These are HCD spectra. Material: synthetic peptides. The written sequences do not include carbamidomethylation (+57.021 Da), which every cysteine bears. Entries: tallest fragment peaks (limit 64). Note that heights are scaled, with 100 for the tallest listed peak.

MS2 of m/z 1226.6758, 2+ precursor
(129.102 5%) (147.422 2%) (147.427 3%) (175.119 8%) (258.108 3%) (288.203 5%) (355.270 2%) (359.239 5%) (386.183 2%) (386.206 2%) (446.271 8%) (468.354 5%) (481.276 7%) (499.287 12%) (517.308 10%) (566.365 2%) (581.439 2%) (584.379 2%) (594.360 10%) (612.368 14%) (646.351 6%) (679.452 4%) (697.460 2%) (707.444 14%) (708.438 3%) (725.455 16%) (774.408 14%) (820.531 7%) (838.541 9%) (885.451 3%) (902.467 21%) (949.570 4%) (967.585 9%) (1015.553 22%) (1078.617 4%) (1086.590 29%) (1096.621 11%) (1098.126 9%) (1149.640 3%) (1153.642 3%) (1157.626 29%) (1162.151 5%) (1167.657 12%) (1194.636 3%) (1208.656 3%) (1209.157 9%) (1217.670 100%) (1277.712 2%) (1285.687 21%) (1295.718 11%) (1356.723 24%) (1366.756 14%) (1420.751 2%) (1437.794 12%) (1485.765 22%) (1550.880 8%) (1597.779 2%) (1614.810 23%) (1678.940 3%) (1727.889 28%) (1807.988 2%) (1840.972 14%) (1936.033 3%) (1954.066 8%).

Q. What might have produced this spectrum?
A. {"EQKLLILEEAQAALQQEASALR": 0.99}

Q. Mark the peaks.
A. {"y1 +R": 175.12, "y2 +L": 288.20, "y3 +A": 359.24, "y4 +S": 446.27, "y5 +A": 517.31, "y6 +E": 646.35, "y7 +Q": 774.41, "y8 +Q": 902.47, "y9 +L": 1015.55, "y10 +A": 1086.59, "y11 +A": 1157.63, "y12 +Q": 1285.69, "y13 +A": 1356.72, "y14 +E": 1485.77, "y15 +E": 1614.81, "y16 +L": 1727.89, "y17 +I": 1840.97, "y18 +L": 1954.07, "y20^2 +KL": 1098.13, "y21^2 +Q": 1162.15, "b2 +EQ": 258.11, "b3 +K": 386.21, "b4 +L": 499.29, "b5 +L": 612.37, "b6 +I": 725.46, "b7 +L": 838.54, "b8 +E": 967.59, "b9 +E": 1096.62, "b10 +A": 1167.66, "b11 +Q": 1295.72, "b12 +A": 1366.76, "b13 +A": 1437.79, "b14 +L": 1550.88, "b15 +Q": 1678.94, "b17 +QE": 1936.03, "y15-17": 1597.78, "y21-17^2": 1153.64, "b4-18": 481.28, "b5-18": 594.36, "b6-18": 707.44, "b7-18": 820.53, "b8-18": 949.57, "b9-18": 1078.62, "b10-18": 1149.64, "b11-18": 1277.71, "a5": 584.38, "a6": 697.46, "prec-18^2": 1217.67, "int. KLL": 355.27, "int. KLLI": 468.35}